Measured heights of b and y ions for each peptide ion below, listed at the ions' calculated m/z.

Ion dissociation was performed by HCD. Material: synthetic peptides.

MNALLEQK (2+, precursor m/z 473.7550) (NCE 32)
BEGIN PEAKS
147.113 62 "y1";
246.091 92 "b2";
275.171 61 "y2";
315.695 1 "y5^2";
317.128 57 "b3";
351.213 1 "y6^2";
404.214 39 "y3";
408.235 2 "y7^2";
430.212 6 "b4";
517.298 100 "y4";
630.382 52 "y5";
701.419 86 "y6";
815.462 66 "y7"
END PEAKS

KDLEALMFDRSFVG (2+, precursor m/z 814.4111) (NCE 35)
BEGIN PEAKS
175.108 7 "y2";
244.129 48 "b2";
322.176 5 "y3";
357.213 28 "b3";
486.256 15 "b4";
557.293 19 "b5";
565.309 56 "y5";
610.311 7 "b10^2";
653.827 7 "b11^2";
670.377 12 "b6";
680.336 19 "y6";
727.361 13 "b12^2";
776.895 8 "b13^2";
801.417 7 "b7";
827.405 47 "y7";
958.445 100 "y8";
1063.513 3 "b9";
1071.529 75 "y9";
1142.566 86 "y10";
1271.609 46 "y11";
1384.693 28 "y12";
1499.720 18 "y13"
END PEAKS

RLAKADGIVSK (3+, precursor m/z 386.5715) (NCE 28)
BEGIN PEAKS
147.113 100 "y1";
234.145 42 "y2";
270.192 6 "b2";
270.684 28 "b5^2";
328.198 40 "b6^2";
333.213 25 "y3";
341.230 32 "b3";
356.709 7 "b7^2";
409.243 37 "y8^2";
413.251 19 "b8^2";
462.785 8 "b9^2";
469.325 38 "b4";
503.319 31 "y5";
540.362 8 "b5";
618.346 29 "y6";
655.389 15 "b6";
689.383 14 "y7";
825.494 14 "b8";
924.562 9 "b9"
END PEAKS

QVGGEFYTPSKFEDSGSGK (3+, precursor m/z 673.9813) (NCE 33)
BEGIN PEAKS
147.113 28 "y1";
204.134 25 "y2";
228.134 20 "b2";
291.166 14 "y3";
348.188 10 "y4";
435.220 45 "y5";
477.730 12 "y9^2";
521.246 10 "y10^2";
550.247 21 "y6";
569.772 100 "y11^2";
618.288 8 "b6";
620.296 49 "y12^2";
679.289 24 "y7";
701.828 17 "y13^2";
775.362 30 "y14^2";
826.358 46 "y8";
839.883 12 "y15^2";
896.905 31 "y17^2";
954.453 14 "y9";
1041.485 27 "y10";
1138.537 74 "y11";
1239.585 18 "y12"
END PEAKS

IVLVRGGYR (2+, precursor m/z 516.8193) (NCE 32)
BEGIN PEAKS
175.119 100 "y1";
213.160 92 "b2";
304.667 6 "y5^2";
326.244 26 "b3";
338.182 3 "y2";
354.201 7 "y6^2";
410.743 18 "y7^2";
452.225 46 "y4";
460.277 39 "y8^2";
581.413 11 "b5";
608.326 6 "y5";
695.456 5 "b7";
707.395 6 "y6";
820.479 16 "y7";
858.520 25 "b8";
919.547 4 "y8"
END PEAKS

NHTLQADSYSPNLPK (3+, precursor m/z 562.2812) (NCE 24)
BEGIN PEAKS
147.113 7 "y1";
244.166 49 "y2";
252.109 11 "b2";
284.676 22 "y5^2";
297.653 24 "b5^2";
328.192 22 "y6^2";
333.172 15 "b6^2";
353.157 9 "b3";
390.685 16 "b7^2";
409.724 13 "y7^2";
434.201 28 "b8^2";
466.241 23 "b4";
559.249 11 "b10^2";
568.345 79 "y5";
594.299 39 "b5";
655.377 100 "y6";
665.337 17 "b6";
721.339 5 "b13^2";
780.363 24 "b7";
818.441 40 "y7";
867.396 36 "b8";
905.473 37 "y8";
1020.500 15 "y9";
1030.459 5 "b9";
1091.537 9 "y10"
END PEAKS

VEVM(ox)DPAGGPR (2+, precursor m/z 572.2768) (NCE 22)
BEGIN PEAKS
175.119 1 "y1";
229.118 40 "b2";
272.172 2 "y2";
328.187 14 "b3";
329.193 4 "y3";
386.215 5 "y4";
408.687 3 "y8^2";
457.252 1 "y5";
458.221 100 "y9^2";
475.222 9 "b4";
522.743 11 "y10^2";
554.305 27 "y6";
590.249 12 "b5";
669.331 22 "y7";
687.302 1 "b6";
758.339 2 "b7";
815.360 1 "b8";
816.367 27 "y8";
872.382 1 "b9";
915.435 28 "y9";
969.435 1 "b10";
1044.478 2 "y10"
END PEAKS

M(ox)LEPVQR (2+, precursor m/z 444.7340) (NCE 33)
BEGIN PEAKS
175.119 11 "y1";
250.153 9 "y4^2";
261.127 24 "b2";
303.178 6 "y2";
390.169 17 "b3";
402.246 3 "y3";
499.299 100 "y4";
628.341 38 "y5";
741.425 10 "y6"
END PEAKS

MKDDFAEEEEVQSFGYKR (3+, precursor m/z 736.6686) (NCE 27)
BEGIN PEAKS
175.119 11 "y1";
260.143 10 "b2";
375.170 8 "b3";
490.197 12 "b4";
492.767 11 "y8^2";
523.299 7 "y4";
621.809 7 "y10^2";
686.331 11 "y11^2";
750.852 11 "y12^2";
757.399 35 "y6";
786.370 17 "y13^2";
859.905 22 "y14^2";
885.458 36 "y7";
917.418 12 "y15^2";
974.932 100 "y16^2";
984.526 22 "y8";
1038.979 18 "y17^2";
1113.569 7 "y9";
1224.473 12 "b10"
END PEAKS

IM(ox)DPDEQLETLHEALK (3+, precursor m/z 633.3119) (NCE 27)
BEGIN PEAKS
147.113 13 "y1";
260.197 5 "y2";
261.127 25 "b2";
299.171 2 "y5^2";
331.234 7 "y3";
355.713 1 "y6^2";
376.154 29 "b3";
406.237 5 "y7^2";
460.277 10 "y4";
470.759 5 "y8^2";
473.206 1 "b4";
527.301 5 "y9^2";
588.233 7 "b5";
591.330 3 "y10^2";
597.336 19 "y5";
655.851 7 "y11^2";
710.420 9 "y6";
713.365 6 "y12^2";
717.276 9 "b6";
719.830 1 "b12^2";
761.891 100 "y13^2";
784.351 2 "b13^2";
811.467 24 "y7";
819.404 100 "y14^2";
845.335 21 "b7";
876.411 2 "b15^2";
892.922 37 "y15^2";
940.510 27 "y8";
958.419 3 "b8";
1053.594 16 "y9";
1087.461 1 "b9";
1181.652 4 "y10";
1188.509 1 "b10";
1310.695 2 "y11";
1425.722 1 "y12";
1522.775 1 "y13"
END PEAKS